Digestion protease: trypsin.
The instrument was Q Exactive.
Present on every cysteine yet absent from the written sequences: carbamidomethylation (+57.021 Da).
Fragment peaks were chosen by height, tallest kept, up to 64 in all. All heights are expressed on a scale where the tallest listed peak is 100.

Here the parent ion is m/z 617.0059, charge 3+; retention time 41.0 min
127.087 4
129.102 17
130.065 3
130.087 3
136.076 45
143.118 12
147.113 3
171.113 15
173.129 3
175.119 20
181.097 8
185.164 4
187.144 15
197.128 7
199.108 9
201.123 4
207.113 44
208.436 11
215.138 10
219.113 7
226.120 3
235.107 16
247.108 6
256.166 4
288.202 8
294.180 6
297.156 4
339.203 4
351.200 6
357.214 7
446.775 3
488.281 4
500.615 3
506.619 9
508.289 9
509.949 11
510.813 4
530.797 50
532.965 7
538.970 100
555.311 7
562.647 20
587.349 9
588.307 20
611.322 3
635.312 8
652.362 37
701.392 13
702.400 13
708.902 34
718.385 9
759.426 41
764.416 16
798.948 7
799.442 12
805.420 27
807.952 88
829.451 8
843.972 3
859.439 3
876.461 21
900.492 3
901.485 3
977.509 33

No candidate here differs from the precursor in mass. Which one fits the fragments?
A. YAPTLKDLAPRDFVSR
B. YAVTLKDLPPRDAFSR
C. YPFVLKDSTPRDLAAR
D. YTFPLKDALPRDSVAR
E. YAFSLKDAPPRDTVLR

A = YAPTLKDLAPRDFVSR. Ion types: b and y; matched: 10 for A, 3 for B, 3 for C, 1 for D and 4 for E.

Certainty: secure
Explained peaks: 136.076 -> immonium Y, 171.113 -> int. PT-CO, 175.119 -> y1, 181.097 -> int. PT-H2O, 187.144 -> int. TL-CO, 197.128 -> int. TL-H2O, 199.108 -> int. PT, 207.113 -> a2, 215.138 -> int. TL, 235.107 -> b2, 357.214 -> int. LKD, 506.619 -> y13+++, 508.289 -> y4, 530.797 -> y9++, 538.970 -> y14+++, 555.311 -> int. PTLKD, 562.647 -> y15+++, 588.307 -> y10++, 611.322 -> p-NH3+++, 652.362 -> y11++, 708.902 -> y12++, 759.426 -> y13++, 798.948 -> y14-H2O++, 799.442 -> y14-NH3++, 807.952 -> y14++, 859.439 -> y7-NH3, 876.461 -> y7